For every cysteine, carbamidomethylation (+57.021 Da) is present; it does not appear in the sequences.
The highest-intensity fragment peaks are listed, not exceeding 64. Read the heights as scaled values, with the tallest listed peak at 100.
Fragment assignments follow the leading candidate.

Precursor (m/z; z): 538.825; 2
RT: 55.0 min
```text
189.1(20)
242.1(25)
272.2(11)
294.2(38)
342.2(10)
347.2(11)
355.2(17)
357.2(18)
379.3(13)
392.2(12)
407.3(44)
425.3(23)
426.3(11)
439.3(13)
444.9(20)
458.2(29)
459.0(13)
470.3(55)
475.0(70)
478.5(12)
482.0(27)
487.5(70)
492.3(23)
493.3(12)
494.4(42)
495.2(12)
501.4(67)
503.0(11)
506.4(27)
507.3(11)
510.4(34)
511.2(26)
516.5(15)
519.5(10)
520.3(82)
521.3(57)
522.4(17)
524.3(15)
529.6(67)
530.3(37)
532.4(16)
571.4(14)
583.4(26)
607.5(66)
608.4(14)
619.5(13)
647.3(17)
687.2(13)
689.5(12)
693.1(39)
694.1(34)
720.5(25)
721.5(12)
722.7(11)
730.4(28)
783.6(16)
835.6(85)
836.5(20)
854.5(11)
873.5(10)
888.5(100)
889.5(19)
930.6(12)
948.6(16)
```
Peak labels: 189.1 [y(2) +LG]; 347.2 [y(4) +SA]; 494.4 [y(5) +F]; 607.5 [y(6) +L]; 835.6 [y(8) +LD]; 355.2 [b(3) +IKL]; 470.3 [b(4) +D]; 583.4 [b(5) +L]; 730.4 [b(6) +F]; 888.5 [b(8) +SA]; 501.4 [b(9) 2+ +L]; 242.1 [b(2) or y(3)-H2O]; 529.6 [p-H2O 2+]; 495.2 [y(5) iso1]; 608.4 [y(6) iso1]; 836.5 [y(8) iso1]; 889.5 [b(8) iso1]
Best match: IKLDLFSALG
ID confidence: 99%
Formula: C51H85N11O14
Monoisotopic mass: 1075.6277 Da
Bonds covered: 7 of 9
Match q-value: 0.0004
Residues whose order the peaks leave open: I1-K2, S7-A8

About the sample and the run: The spectra come from Orbitrap Fusion ETD, and fragmentation was by CID. Fragment m/z values are accurate only to about 0.5. Material: synthetic peptides.